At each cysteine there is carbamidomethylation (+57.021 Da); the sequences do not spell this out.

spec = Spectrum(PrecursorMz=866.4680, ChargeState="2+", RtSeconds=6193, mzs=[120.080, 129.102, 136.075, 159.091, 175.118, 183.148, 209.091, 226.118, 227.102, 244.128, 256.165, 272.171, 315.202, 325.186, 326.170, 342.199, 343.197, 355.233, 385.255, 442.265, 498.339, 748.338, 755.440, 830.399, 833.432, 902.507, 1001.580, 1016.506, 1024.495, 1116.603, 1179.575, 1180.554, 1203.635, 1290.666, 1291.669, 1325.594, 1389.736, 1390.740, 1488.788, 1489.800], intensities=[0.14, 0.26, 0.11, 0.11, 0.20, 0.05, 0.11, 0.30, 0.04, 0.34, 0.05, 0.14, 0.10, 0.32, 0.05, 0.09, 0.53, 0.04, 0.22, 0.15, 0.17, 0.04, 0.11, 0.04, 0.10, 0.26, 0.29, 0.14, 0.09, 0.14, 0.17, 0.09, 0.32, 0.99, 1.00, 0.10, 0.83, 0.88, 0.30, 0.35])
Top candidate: DKVVSSDVFQELPLR 0.99
Calculated mass: 1730.9203 Da | Error: +0.7 ppm | Cleavages seen: 11 of 14 | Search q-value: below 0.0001 | Measured neutral mass: 1730.921 Da
Peak identities:
120.08  imm. F
175.12  y1
226.12  b2-H2O
227.10  b2-NH3
244.13  b2
315.20  a3
325.19  b3-H2O
326.17  b3-NH3
343.20  b3
385.26  y3
442.27  b4
498.34  y4
755.44  y6
902.51  y7
1001.58  y8
1116.60  y9
1203.64  y10
1290.67  y11
1291.67  y11 13C
1389.74  y12
1390.74  y12 13C

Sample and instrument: In terms of species, the sample is from Mytilus edulis. Peptides were generated by digestion with trypsin. The experiment used Q Exactive as its mass spectrometer.